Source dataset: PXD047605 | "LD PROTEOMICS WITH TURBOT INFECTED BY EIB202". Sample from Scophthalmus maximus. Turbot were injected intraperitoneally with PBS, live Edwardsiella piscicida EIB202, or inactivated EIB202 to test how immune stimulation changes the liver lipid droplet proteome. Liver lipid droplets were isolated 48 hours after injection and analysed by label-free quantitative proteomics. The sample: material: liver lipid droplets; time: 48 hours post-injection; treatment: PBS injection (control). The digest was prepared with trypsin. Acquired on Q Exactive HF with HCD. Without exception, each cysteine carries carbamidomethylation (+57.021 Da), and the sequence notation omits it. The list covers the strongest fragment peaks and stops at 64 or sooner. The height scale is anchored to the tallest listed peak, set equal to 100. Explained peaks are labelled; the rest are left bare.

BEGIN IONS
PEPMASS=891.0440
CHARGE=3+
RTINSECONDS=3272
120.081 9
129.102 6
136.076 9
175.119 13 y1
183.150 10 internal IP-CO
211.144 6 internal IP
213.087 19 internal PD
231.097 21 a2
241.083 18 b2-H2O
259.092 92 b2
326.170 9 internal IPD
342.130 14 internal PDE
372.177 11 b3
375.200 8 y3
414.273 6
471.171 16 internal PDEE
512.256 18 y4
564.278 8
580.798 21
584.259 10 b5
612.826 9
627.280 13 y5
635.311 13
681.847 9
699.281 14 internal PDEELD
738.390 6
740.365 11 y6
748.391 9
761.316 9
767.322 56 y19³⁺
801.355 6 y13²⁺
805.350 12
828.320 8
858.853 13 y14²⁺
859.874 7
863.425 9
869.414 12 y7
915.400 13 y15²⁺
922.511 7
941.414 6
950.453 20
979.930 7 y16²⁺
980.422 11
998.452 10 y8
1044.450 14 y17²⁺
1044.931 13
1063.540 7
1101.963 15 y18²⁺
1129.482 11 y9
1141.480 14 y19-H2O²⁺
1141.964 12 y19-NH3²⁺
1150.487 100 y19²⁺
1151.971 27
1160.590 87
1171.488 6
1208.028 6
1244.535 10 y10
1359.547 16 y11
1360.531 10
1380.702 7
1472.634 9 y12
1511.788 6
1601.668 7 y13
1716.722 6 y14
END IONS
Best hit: EEIPDEELDELDDMEEIDHAER
Conf.: 99%
Theoretical neutral mass: 2670.1127 Da; Precursor mass error: -0.9 ppm; Cleavages seen: 19 of 21; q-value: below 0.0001; Neutral mass: 2670.110 Da
Apparently also in the isolation window: LAPAHTIFASNTSSLPISDIASSTNR/3 at m/z 891.13, with 564.278 y5; 635.311 y6; 863.425 y8; 922.511 b9; 950.453 y9; 1063.540 y10; 1160.590 y11; 1511.788 b15